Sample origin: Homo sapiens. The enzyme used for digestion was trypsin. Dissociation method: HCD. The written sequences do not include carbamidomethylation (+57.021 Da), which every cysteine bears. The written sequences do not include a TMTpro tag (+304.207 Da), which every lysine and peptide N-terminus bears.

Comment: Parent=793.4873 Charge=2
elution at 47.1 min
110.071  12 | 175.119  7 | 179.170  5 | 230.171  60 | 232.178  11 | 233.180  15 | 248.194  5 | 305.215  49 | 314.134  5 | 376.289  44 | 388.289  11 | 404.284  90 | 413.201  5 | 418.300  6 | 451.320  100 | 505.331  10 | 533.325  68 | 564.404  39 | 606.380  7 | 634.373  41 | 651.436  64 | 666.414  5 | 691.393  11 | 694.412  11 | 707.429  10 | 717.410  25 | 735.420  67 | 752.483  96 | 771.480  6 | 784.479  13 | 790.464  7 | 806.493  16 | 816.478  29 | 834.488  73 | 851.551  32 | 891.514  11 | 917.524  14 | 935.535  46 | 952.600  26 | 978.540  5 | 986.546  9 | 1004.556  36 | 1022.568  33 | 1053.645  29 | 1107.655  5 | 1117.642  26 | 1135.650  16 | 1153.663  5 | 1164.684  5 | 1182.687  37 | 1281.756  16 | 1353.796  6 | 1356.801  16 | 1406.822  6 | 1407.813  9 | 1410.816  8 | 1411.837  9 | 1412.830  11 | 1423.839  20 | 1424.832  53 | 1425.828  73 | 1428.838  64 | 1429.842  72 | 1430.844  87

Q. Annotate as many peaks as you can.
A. {"451.320": "y1", "564.404": "y2", "651.436": "y3", "752.483": "y4", "851.551": "y5", "952.600": "y6", "1053.645": "y7", "1182.687": "y8", "404.284": "b1", "533.325": "b2", "634.373": "b3", "735.420": "b4", "834.488": "b5", "935.535": "b6", "1022.568": "b7", "1135.650": "b8", "1164.684": "y8-H2O", "717.410": "b4-H2O", "816.478": "b5-H2O", "917.524": "b6-H2O", "1004.556": "b7-H2O", "1117.642": "b8-H2O", "376.289": "a1", "505.331": "a2", "606.380": "a3", "707.429": "a4", "806.493": "a5", "1107.655": "a8", "784.479": "precursor-H2O^2+", "305.215": "tag ion"}

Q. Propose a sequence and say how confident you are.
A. VETTVTSLK
Reliability: 0.99
Close rivals: none

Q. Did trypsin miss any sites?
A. Missed cleavages: none.

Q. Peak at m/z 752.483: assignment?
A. The ion observed at m/z 752.483 is y4. It represents the last 4 residues (TSLK), charge 1+.

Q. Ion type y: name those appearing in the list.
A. y1, y2, y3, y4, y5, y6, y7 and y8.